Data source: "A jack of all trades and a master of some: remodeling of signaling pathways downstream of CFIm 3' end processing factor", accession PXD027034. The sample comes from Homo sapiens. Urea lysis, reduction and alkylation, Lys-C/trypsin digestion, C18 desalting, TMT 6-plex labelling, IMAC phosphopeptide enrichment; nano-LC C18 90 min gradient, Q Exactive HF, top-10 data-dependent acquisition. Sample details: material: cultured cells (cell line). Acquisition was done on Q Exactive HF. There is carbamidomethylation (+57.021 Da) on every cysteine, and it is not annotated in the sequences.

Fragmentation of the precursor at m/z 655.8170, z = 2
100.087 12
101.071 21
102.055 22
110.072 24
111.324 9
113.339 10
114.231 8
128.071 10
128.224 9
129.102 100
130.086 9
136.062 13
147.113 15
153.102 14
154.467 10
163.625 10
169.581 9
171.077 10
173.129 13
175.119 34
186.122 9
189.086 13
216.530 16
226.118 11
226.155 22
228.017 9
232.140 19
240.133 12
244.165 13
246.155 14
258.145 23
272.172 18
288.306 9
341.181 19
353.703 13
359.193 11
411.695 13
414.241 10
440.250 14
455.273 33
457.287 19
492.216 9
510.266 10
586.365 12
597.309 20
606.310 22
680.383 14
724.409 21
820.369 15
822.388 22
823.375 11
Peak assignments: none
Call: no confident match
Precursor neutral mass: 1309.619 Da